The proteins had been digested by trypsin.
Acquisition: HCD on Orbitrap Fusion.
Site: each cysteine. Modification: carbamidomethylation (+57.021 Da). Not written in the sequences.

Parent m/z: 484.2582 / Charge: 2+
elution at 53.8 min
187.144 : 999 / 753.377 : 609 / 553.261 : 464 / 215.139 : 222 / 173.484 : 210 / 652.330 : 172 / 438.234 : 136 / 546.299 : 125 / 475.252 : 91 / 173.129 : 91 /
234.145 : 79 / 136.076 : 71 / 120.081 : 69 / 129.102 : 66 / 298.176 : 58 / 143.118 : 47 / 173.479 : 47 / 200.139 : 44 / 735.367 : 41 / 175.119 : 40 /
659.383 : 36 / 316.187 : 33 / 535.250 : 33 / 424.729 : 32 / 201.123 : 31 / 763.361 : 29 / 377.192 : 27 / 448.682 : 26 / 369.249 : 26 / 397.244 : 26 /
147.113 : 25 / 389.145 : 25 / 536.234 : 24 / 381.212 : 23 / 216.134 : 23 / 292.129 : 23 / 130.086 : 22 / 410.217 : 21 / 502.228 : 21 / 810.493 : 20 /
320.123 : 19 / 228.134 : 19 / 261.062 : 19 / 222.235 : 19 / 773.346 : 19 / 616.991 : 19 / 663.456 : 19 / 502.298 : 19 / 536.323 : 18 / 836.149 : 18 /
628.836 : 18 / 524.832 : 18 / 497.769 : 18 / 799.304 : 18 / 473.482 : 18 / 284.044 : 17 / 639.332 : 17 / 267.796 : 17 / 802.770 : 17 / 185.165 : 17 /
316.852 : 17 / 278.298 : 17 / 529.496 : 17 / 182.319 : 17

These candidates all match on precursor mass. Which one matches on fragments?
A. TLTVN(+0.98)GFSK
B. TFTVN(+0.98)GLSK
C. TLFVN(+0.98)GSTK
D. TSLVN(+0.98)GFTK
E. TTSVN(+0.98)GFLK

Answer: A, TLTVN(+0.98)GFSK. A count of matched b and y ions gives 10 for A, 2 for B, 4 for C, 1 for D and 1 for E.

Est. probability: 99%
Peak labels: {"imm(F)": 120.081, "y1-H2O+": 129.102, "y1-NH3+": 130.086, "y1+": 147.113, "int. TV-CO": 173.129, "a2+": 187.144, "int. TV": 201.123, "b2+": 215.139, "y2-H2O+": 216.134, "y2+": 234.145, "int. GFS": 292.129, "b3-H2O+": 298.176, "b3+": 316.187, "int. N(+0.98)GF": 320.123, "y7++": 377.192, "y3+": 381.212, "b4-H2O+": 397.244, "y8-H2O++": 424.729, "y4+": 438.234, "precursor-H2O++": 475.252, "y5-H2O+": 535.250, "y5-NH3+": 536.234, "y5+": 553.261, "y6+": 652.330, "y7-H2O+": 735.367, "y7+": 753.377}